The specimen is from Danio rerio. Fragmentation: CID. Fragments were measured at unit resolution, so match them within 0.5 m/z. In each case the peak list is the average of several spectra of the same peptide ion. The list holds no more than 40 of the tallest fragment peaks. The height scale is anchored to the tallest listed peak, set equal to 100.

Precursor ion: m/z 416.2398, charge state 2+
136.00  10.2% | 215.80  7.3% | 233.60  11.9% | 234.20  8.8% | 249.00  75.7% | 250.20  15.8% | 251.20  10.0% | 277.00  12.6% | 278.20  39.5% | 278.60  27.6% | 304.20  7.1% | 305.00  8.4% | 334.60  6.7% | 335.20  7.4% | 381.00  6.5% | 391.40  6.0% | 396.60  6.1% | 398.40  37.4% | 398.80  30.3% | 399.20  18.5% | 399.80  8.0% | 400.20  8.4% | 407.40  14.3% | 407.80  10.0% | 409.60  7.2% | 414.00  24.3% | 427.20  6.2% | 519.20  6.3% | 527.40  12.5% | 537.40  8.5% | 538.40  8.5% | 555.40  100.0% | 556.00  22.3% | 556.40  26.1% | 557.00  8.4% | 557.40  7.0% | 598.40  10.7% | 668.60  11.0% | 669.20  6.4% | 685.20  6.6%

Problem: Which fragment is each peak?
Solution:
234.20	y2
555.40	y5
278.20	y5++
668.60	y6
527.40	b4
598.40	b5
537.40	y5-H2O
538.40	y5-NH3
407.40	prec-H2O++

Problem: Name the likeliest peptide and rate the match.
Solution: YLHIASK
Conf.: almost certain, 99%

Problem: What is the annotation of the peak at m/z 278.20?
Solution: Peak at m/z 278.20, assigned y5++: the last 5 residues (HIASK), charge 2+.

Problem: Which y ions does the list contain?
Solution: y2, y5 and y6.

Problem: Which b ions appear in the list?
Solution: b4 and b5.

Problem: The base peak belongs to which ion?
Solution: mz=555.40; ion=y5; description=the last 5 residues (HIASK), charge 1+